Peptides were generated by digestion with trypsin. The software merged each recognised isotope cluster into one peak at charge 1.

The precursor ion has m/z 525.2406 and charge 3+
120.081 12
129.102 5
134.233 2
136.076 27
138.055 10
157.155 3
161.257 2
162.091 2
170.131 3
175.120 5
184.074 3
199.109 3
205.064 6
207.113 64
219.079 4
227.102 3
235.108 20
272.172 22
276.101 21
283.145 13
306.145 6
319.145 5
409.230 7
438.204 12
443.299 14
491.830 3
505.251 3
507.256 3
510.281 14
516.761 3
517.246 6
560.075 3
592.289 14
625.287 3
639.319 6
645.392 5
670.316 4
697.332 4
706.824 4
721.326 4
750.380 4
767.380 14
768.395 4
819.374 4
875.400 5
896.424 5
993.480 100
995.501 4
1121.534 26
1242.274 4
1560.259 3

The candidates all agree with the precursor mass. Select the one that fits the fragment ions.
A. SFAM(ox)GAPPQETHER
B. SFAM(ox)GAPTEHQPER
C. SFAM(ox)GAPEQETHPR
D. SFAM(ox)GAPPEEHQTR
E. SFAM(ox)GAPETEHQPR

SFAM(ox)GAPEQETHPR, listed as C. Matching the b and y ions to the spectrum gives 7 for A, 7 for B, 12 for C, 7 for D and 9 for E.

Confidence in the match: secure, 99%
Peak identities: 993.480 is y8, 207.113 is a2, 1121.534 is y10, 272.172 is y2, 276.101 is AM(ox)G internal, 235.108 is b2, 510.281 is y4, 767.380 is y6, 120.081 is imm F, 409.230 is y3, 306.145 is b3, 205.064 is M(ox)G internal, 639.319 is y5, 896.424 is y7, 175.120 is y1, 219.079 is AM(ox) internal, 670.316 is y12 2+, 227.102 is PE internal, 199.109 is PE-CO internal